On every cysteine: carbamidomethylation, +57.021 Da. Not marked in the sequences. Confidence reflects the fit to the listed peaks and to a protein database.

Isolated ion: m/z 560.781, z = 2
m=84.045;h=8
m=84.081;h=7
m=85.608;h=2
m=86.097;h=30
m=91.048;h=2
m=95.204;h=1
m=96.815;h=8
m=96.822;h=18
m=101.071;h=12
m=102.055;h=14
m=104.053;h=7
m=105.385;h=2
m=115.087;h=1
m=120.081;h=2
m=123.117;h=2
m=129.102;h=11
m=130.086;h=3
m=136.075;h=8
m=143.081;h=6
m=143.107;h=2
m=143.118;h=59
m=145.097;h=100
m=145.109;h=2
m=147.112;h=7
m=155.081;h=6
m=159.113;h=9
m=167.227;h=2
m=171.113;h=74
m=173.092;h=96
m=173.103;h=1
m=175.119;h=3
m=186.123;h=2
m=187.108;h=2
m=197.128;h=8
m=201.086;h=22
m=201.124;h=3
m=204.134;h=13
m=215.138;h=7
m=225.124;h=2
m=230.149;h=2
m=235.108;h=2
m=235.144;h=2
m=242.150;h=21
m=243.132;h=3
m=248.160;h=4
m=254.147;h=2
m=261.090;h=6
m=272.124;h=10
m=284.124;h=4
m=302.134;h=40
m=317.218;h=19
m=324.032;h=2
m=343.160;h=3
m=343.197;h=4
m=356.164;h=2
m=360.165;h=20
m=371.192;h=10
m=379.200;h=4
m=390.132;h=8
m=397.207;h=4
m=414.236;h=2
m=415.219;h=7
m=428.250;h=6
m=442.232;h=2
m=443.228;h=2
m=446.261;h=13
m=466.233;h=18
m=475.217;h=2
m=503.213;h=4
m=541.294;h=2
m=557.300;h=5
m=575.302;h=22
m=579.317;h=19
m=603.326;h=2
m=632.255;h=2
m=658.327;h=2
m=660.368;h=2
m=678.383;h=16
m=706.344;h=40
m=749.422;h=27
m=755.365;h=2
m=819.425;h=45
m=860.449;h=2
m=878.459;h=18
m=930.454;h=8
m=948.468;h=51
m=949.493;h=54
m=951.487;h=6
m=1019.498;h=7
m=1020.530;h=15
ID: TAELMEELGK
Conf.: 0.99
Bonds covered: 9 of 9
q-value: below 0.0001
What each peak is: {"a2": 145.10, "b2": 173.09, "y8": 948.47, "y7": 819.43, "b3": 302.13, "y6": 706.34, "imm L/I": 86.10, "y5": 575.30, "AE internal": 201.09, "y3": 317.22, "imm E": 102.06, "y2": 204.13, "y4": 446.26, "y1-H2O": 129.10, "y8-H2O": 930.45, "imm E-H2O": 84.05, "MEE internal": 390.13, "imm K-NH3": 84.08, "EL-CO internal": 215.14, "imm M": 104.05, "b4": 415.22, "y1": 147.11, "y9": 1019.50, "b2-H2O": 155.08, "y4-H2O": 428.25, "ME internal": 261.09, "b4-H2O": 397.21, "b3-H2O": 284.12, "ELME internal": 503.21, "EL internal": 243.13, "y1-NH3": 130.09, "y2-H2O": 186.12, "y2-NH3": 187.11, "EL-H2O internal": 225.12}
Further peaks fit a co-eluting peptide: VAAEAVLSMTK, charge 2, m/z 560.31; its peaks: b2 171.11, b3 242.15, y2 248.16, b4 371.19, y3 379.20, b5 442.23, y4 466.23, b6 541.29, y5 579.32, y6 678.38, y7 749.42, y8 878.46

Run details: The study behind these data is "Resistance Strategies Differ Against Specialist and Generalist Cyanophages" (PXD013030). Conditions of this sample: organism: Synechococcus; treatment: cyanophage infection. Protease: trypsin. Note that the data were acquired on Q Exactive with HCD fragmentation.